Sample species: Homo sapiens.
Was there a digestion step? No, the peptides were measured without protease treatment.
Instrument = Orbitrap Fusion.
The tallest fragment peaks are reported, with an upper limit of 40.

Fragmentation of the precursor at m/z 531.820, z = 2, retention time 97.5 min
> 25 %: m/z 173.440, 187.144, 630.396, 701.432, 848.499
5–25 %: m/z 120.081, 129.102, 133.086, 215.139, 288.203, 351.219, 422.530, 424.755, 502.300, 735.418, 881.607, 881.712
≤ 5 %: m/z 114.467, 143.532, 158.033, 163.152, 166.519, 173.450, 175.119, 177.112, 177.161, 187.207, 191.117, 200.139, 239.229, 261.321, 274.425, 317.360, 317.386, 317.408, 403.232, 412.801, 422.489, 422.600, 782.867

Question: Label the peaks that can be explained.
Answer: 288.203 = y2, 403.232 = y3, 502.300 = y4, 630.396 = y5, 701.432 = y6, 351.219 = y6++, 848.499 = y7, 424.755 = y7++, 215.139 = b2, 187.144 = a2, 200.139 = int(AK), 120.081 = immonium F

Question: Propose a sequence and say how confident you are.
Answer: TIFAKVDRL
Confidence: 99%

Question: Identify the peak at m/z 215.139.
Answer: m/z 215.139 represents b2, namely the first 2 residues (TI), charge 1+.